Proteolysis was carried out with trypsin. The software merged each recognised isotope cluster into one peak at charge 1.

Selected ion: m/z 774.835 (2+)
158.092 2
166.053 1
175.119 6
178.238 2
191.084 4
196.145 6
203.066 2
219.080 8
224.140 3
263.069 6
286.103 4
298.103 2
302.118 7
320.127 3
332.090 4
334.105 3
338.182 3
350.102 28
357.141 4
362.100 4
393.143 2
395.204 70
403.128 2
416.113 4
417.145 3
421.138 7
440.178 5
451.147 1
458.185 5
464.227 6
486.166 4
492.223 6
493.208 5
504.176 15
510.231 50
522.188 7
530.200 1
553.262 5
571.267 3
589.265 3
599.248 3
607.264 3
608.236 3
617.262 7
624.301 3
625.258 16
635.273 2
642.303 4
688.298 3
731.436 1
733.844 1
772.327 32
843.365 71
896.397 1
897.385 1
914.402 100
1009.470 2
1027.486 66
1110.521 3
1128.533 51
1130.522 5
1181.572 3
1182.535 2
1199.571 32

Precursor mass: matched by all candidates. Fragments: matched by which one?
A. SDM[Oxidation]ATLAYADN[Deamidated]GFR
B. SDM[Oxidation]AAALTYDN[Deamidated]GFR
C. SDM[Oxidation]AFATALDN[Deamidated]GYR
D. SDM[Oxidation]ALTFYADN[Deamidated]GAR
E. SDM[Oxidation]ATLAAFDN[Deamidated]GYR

Choice E (SDM[Oxidation]ATLAAFDN[Deamidated]GYR).

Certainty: very strong, 99%
Assignments: 158.092 (y1-NH3), 175.119 (y1), 191.084 (M[Oxidation]A-CO internal), 203.066 (b2), 219.080 (M[Oxidation]A internal), 263.069 (DM[Oxidation] internal), 286.103 (b3-CH4SO), 302.118 (M[Oxidation]AT-H2O internal), 320.127 (M[Oxidation]AT internal), 332.090 (b3-H2O), 334.105 (DM[Oxidation]A internal), 338.182 (y2), 350.102 (b3), 357.141 (b4-CH4SO), 393.143 (a4), 395.204 (y3), 403.128 (b4-H2O), 421.138 (b4), 451.147 (DN[Deamidated]GY internal), 458.185 (b5-CH4SO), 492.223 (y4-H2O), 493.208 (y4-NH3), 504.176 (b5-H2O), 510.231 (y4), 522.188 (b5), 608.236 (y5-NH3), 617.262 (b6-H2O), 625.258 (y5), 635.273 (b6), 688.298 (b7-H2O), 772.327 (y6), 843.365 (y7), 896.397 (y8-H2O), 914.402 (y8), 1009.470 (y9-H2O), 1027.486 (y9), 1110.521 (y10-H2O), 1128.533 (y10), 1182.535 (y11-NH3), 1199.571 (y11)